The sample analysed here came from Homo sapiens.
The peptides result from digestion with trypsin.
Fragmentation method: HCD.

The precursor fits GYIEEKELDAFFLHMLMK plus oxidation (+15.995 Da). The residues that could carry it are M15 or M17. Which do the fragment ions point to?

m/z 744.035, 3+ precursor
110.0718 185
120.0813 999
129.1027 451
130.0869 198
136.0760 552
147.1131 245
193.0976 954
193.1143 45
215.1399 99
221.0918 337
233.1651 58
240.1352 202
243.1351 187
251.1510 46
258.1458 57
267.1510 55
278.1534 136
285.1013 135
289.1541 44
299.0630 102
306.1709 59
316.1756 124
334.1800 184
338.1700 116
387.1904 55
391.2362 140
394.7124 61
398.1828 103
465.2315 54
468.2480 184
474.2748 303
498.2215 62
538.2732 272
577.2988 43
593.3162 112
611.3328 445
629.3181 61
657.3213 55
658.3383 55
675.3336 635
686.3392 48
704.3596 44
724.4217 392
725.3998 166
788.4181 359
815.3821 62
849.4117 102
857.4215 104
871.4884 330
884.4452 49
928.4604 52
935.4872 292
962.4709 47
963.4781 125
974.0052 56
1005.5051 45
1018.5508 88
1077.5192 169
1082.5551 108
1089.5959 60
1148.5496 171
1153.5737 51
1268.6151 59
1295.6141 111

What is seen for y2 at 278.1534 and y3 at 391.2362 fits M15 and does not fit M17. GYIEEKELDAFFLHM(+15.99)LMK, with M15 as the site.

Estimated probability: 0.99
Fragment ions:
110.0718 imm H
120.0813 imm F
129.1027 y1-H2O
130.0869 y1-NH3
136.0760 imm Y
147.1131 y1
193.0976 a2
215.1399 int IE-CO
221.0918 b2
240.1352 int EK-H2O
243.1351 int IE
251.1510 int LH
258.1458 int EK
278.1534 y2
285.1013 int HM(+15.99)
306.1709 y5-CH4SO^2
334.1800 b3
338.1700 y5^2
387.1904 int EEK
391.2362 y3
394.7124 y6^2
468.2480 y7^2
474.2748 y4-CH4SO
538.2732 y4
577.2988 y9^2
611.3328 y5-CH4SO
675.3336 y5
724.4217 y6-CH4SO
788.4181 y6
871.4884 y7-CH4SO
884.4452 y14^2
935.4872 y7
1005.5051 y16^2
1018.5508 y8-CH4SO
1077.5192 b9
1082.5551 y8
1089.5959 y9-CH4SO
1148.5496 b10
1268.6151 y10
1295.6141 b11